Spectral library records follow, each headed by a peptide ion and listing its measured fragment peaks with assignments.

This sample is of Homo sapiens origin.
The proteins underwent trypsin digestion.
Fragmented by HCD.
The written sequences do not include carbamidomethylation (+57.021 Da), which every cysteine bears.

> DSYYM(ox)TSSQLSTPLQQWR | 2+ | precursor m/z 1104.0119
120.081 = 0.06
136.076 = 0.53 = imm Y
138.055 = 0.11
171.077 = 0.11
175.119 = 0.23 = y1
204.086 = 0.08
223.108 = 0.09 = internal SY-CO
227.102 = 0.05
230.082 = 0.10
249.091 = 0.10 = internal M(ox)T
251.103 = 0.09 = internal SY
310.139 = 0.06
311.107 = 0.12 = internal YM(ox)
348.119 = 0.25 = b3-H2O
361.199 = 0.18 = y2
366.131 = 0.16 = b3
394.141 = 0.07
489.258 = 0.19 = y3
518.188 = 0.06
529.192 = 0.13 = b4
531.243 = 0.13
612.233 = 0.05 = b5-CH4SO
617.316 = 0.14 = y4
676.226 = 0.07 = b5
725.398 = 0.07
810.430 = 0.08 = y6-NH3
827.454 = 1.00 = y6
884.488 = 0.06
904.466 = 0.06
928.503 = 0.27 = y7
979.525 = 0.06
1015.534 = 0.59 = y8
1128.622 = 0.33 = y9
1130.607 = 0.05
1239.661 = 0.05 = y10-NH3
1256.678 = 0.15 = y10
1343.708 = 0.21 = y11
1430.743 = 0.20 = y12
1531.782 = 0.21 = y13
1614.847 = 0.06
P(correct): 0.99